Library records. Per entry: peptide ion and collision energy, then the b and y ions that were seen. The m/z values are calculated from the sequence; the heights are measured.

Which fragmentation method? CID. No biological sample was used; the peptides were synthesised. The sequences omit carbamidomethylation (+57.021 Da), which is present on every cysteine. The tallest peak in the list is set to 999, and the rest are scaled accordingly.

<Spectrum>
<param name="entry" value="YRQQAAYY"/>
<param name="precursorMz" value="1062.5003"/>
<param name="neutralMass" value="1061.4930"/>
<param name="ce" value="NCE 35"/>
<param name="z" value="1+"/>
<Mz>320.172 416.182 448.230 576.289 615.277 647.326 718.363 881.426 899.437</Mz>
<intensity>70 10 80 90 20 70 160 470 999</intensity>
<assignment>"b2+" "y3+" "b3+" "b4+" "y5+" "b5+" "b6+" "b7+" "y7+"</assignment>
</Spectrum>

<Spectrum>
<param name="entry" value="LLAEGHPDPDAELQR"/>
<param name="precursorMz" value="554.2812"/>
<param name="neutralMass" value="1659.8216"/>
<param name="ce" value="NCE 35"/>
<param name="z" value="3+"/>
<Mz>227.175 298.213 414.714 416.262 417.211 520.754 523.251 545.304 616.341 617.794 682.315 717.834 718.388 774.376 828.421 833.415</Mz>
<intensity>110 10 40 20 20 30 20 10 10 70 80 999 549 120 40 20</intensity>
<assignment>"b2+" "b3+" "y7++" "y3+" "b8++" "y9++" "b10++" "y4+" "y5+" "y11++" "y12++" "y13++" "b7+" "y14++" "y7+" "b8+"</assignment>
</Spectrum>

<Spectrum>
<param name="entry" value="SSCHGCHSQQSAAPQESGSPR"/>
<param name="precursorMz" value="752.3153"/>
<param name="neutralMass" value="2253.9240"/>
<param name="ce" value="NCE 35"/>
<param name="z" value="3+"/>
<Mz>316.654 413.640 416.225 429.209 457.156 472.161 503.257 521.185 585.214 628.730 632.300 664.249 671.821 689.213 699.767 715.337 826.272 857.411 876.844 892.392 913.304 928.448 948.871 960.922 992.387 999.485 1041.363 1086.517 1214.576 1327.490 1398.527</Mz>
<intensity>10 10 20 150 10 10 70 20 130 110 90 180 20 30 999 30 40 919 60 50 20 250 20 40 60 90 20 100 20 20 80</intensity>
<assignment>"y6++" "b7++" "y4+" "y8++" "b8++" "b4+" "y5+" "b9++" "b10++" "b11++" "y6+" "b12++" "y13++" "b6+" "b13++" "y14++" "b7+" "y8+" "b16++" "y17++" "b8+" "y9+" "b18++" "y18++" "b19++" "y10+" "b9+" "y11+" "y12+" "b12+" "b13+"</assignment>
</Spectrum>

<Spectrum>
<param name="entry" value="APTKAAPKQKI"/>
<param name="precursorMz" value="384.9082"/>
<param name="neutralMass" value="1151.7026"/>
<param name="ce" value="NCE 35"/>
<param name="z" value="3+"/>
<Mz>132.102 169.097 270.145 307.205 442.290 469.277 492.814 511.311 540.314 541.340 613.403 755.477</Mz>
<intensity>23 70 23 163 139 23 999 209 46 418 70 46</intensity>
<assignment>"y1+" "b2+" "b3+" "y5++" "y8++" "b5+" "y9++" "b10++" "b6+" "y10++" "y5+" "y7+"</assignment>
</Spectrum>

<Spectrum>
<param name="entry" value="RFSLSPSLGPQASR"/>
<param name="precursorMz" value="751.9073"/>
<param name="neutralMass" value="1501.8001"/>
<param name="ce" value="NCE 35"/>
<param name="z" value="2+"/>
<Mz>304.177 333.188 391.209 504.293 556.807 558.299 591.325 615.321 621.336 664.852 688.378 728.405 775.410 815.437 888.494 912.490 945.515 999.522 1112.606 1170.627 1199.638 1241.664 1328.696 1346.706</Mz>
<intensity>43 87 87 174 87 130 565 348 87 43 43 608 261 87 652 999 695 434 217 217 521 174 348 652</intensity>
<assignment>"b2+" "y3+" "b3+" "b4+" "y11++" "y5+" "b5+" "y6+" "b12++" "b13++" "b6+" "y7+" "b7+" "y8+" "b8+" "y9+" "b9+" "y10+" "y11+" "b11+" "y12+" "b12+" "b13+" "y13+"</assignment>
</Spectrum>

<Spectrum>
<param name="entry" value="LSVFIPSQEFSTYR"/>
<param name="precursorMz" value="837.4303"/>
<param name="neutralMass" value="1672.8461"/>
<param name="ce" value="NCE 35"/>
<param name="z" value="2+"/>
<Mz>447.260 526.262 557.762 560.344 614.304 687.838 737.372 802.373 1017.464 1114.516 1227.600 1374.669</Mz>
<intensity>80 20 50 110 30 20 30 20 20 999 80 30</intensity>
<assignment>"b4+" "y4+" "y9++" "b5+" "y10++" "y11++" "y12++" "y6+" "y8+" "y9+" "y10+" "y11+"</assignment>
</Spectrum>

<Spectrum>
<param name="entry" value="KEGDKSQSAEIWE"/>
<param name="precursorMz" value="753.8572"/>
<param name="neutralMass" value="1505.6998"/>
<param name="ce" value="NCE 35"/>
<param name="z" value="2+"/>
<Mz>258.145 323.164 334.140 387.193 430.193 430.709 447.224 530.749 558.288 576.266 587.291 625.288 645.320 647.304 680.331 689.810 734.336 773.379 860.411 862.394 931.448 949.426 1060.491 1077.521 1173.575 1249.570 1359.654 1378.612</Mz>
<intensity>20 10 50 30 40 30 20 50 50 20 140 60 60 40 999 100 10 30 10 20 50 40 70 50 200 40 10 50</intensity>
<assignment>"b2+" "b6++" "y2+" "b7++" "b4+" "b8++" "y3+" "b10++" "b5+" "y4+" "b11++" "y11++" "b6+" "y5+" "b12++" "y12++" "y6+" "b7+" "b8+" "y7+" "b9+" "y8+" "b10+" "y9+" "b11+" "y11+" "b12+" "y12+"</assignment>
</Spectrum>